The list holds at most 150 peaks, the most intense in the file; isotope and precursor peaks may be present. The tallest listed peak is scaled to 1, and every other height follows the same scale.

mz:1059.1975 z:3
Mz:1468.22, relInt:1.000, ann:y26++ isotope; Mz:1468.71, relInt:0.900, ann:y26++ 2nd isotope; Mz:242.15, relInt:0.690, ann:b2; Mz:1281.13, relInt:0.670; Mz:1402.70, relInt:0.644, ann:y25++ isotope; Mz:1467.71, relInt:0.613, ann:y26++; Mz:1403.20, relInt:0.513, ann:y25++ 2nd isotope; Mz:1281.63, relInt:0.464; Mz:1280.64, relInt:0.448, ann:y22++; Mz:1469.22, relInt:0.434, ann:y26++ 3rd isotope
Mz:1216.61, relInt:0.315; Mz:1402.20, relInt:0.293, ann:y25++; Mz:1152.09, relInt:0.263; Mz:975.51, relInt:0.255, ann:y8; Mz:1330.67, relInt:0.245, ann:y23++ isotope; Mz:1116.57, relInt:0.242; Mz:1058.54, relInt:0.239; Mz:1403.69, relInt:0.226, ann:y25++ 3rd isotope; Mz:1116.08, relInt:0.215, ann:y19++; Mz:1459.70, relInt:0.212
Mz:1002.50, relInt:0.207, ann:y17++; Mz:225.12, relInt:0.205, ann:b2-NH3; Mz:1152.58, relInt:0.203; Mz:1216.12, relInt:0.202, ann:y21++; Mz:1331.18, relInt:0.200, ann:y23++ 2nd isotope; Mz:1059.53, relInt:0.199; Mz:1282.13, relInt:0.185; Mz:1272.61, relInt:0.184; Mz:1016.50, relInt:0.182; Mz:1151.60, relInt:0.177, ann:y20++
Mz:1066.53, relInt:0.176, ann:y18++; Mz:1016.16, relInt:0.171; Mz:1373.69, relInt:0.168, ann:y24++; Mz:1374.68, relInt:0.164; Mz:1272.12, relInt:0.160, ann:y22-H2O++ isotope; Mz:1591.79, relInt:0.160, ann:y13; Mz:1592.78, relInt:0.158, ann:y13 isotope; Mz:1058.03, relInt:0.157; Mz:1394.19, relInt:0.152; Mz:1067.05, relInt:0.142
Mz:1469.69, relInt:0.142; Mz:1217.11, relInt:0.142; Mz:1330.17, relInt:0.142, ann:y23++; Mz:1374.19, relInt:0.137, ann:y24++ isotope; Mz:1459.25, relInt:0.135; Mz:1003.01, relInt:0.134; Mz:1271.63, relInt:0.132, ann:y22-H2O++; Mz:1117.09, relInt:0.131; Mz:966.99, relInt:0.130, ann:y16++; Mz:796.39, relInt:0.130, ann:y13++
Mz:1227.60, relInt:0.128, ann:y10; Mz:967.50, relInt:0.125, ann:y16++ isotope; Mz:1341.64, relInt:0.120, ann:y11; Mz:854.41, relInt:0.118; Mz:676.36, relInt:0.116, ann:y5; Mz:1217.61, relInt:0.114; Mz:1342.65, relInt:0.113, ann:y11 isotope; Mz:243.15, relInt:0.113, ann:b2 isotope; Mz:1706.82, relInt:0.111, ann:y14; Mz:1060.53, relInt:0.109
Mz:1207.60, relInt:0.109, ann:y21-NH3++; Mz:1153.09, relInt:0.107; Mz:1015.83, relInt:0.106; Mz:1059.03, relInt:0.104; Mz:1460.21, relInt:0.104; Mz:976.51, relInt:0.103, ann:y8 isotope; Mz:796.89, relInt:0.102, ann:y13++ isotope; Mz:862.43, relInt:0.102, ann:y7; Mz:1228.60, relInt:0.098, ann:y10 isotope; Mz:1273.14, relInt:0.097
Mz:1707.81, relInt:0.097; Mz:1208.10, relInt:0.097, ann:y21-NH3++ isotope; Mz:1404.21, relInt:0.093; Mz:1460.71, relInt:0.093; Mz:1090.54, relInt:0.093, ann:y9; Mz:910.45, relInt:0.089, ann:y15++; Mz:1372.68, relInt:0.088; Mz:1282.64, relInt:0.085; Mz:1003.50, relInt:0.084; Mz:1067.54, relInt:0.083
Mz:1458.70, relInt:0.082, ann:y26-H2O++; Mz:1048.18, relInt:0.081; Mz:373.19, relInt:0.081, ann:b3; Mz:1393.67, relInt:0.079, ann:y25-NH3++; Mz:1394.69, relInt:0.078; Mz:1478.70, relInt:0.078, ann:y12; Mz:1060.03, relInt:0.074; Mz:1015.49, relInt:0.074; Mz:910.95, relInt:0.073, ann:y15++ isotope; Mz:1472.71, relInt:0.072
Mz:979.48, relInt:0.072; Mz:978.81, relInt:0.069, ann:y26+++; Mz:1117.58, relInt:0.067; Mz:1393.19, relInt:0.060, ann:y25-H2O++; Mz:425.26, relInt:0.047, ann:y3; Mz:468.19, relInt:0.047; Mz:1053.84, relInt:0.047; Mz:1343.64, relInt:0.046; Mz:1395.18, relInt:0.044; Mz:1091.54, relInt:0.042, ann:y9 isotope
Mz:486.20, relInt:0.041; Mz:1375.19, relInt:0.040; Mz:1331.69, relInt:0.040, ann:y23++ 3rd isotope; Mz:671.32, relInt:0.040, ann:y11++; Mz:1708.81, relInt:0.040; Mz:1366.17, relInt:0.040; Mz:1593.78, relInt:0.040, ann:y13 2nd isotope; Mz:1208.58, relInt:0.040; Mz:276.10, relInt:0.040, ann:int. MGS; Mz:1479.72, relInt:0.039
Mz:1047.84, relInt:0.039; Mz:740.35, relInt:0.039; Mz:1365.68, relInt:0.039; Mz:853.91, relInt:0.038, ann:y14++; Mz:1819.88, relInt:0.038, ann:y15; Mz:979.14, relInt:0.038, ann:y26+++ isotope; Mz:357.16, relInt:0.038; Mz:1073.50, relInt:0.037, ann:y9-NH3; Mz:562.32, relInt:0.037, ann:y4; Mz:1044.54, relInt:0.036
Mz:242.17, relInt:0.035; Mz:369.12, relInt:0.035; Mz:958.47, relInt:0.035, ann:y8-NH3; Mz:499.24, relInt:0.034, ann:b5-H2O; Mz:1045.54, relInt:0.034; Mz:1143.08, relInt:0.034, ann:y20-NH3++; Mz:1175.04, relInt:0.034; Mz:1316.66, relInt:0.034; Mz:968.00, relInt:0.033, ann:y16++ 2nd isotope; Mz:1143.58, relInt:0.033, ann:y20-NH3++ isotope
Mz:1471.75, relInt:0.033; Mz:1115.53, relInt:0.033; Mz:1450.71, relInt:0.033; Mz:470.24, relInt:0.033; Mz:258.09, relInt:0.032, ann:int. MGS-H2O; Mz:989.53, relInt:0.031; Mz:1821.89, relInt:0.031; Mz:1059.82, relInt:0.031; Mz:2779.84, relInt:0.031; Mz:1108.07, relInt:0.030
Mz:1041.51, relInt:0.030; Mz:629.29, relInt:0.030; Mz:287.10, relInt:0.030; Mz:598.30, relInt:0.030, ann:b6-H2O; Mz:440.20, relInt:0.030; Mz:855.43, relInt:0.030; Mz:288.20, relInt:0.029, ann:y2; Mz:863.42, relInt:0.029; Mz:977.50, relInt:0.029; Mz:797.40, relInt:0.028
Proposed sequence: IQMGSVEEAVQALIDLHNHDLGENHHLR, very high, 99%
PTMs: none | Chemical formula: C135H215N43O44S | Precursor mass error: +2.5 ppm | Matched intensity: 59% | Protein: Polypyrimidine tract-binding protein 1 (PTBP1, P26599) | Organism: Homo sapiens | Neutral mass: 3174.571 Da

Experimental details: Derived from Homo sapiens. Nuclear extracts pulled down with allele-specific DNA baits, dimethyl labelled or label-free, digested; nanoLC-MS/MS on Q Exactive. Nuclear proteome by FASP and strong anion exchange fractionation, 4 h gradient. The sample: strain: LoVo. The spectra were recorded with HCD fragmentation.